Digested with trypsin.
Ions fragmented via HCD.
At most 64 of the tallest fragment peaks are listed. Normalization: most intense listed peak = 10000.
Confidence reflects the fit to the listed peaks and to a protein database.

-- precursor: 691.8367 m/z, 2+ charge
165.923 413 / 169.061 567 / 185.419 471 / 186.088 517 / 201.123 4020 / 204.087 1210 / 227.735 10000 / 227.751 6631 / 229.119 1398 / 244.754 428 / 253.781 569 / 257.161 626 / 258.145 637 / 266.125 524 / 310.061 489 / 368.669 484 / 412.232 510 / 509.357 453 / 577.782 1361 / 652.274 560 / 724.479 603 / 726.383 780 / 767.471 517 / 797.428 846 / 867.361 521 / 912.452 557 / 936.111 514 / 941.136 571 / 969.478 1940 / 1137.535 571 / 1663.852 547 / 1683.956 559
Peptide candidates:
#1 DIGQGDASNLHQK - 99%
PTMs: none | Chemical formula: C56H91N19O22 | Calculated mass: 1381.6586 Da | Precursor error: +0.2 ppm | Explained intensity: 33% | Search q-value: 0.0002 | Precursor neutral mass: 1381.659 Da
Peak identities: 412.23 is y3 | 726.38 is y6 | 797.43 is y7 | 912.45 is y8 | 969.48 is y9 | 577.78 is y11++ | 229.12 is b2 | 257.16 is y2-H2O | 1137.54 is y11-NH3 | 201.12 is a2 | 258.15 is a3